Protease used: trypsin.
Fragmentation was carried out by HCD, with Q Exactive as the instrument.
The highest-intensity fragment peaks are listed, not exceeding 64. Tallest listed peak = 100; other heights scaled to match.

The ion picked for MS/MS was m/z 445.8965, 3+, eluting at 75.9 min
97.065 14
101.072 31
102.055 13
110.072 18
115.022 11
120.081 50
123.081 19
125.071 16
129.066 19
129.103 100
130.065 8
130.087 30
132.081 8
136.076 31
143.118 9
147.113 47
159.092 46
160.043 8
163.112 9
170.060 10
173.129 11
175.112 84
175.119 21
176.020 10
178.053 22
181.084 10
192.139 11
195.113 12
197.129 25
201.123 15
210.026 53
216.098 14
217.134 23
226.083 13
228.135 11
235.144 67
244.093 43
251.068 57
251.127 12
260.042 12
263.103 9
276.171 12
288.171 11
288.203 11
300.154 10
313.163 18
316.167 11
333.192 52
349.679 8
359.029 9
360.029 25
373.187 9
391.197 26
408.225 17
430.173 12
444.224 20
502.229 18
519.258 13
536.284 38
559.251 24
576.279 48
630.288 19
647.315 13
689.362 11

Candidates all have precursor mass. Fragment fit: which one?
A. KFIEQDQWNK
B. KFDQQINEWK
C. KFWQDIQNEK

The answer is B.

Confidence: 99%
Assignments:
* 129.103 = y1-H2O
* 333.192 = y2
* 120.081 = immonium F
* 576.279 = y4
* 147.113 = y1
* 159.092 = immonium W
* 101.072 = immonium Q
* 130.087 = y1-NH3
* 391.197 = b3
* 559.251 = y4-NH3
* 444.224 = y3-H2O
* 630.288 = b5-NH3
* 502.229 = b4-NH3
* 519.258 = b4
* 647.315 = b5
* 102.055 = immonium E
* 430.173 = int(NEW)
* 276.171 = b2
* 251.127 = b4-H2O++
* 316.167 = y2-NH3
* 689.362 = y5
* 373.187 = b3-H2O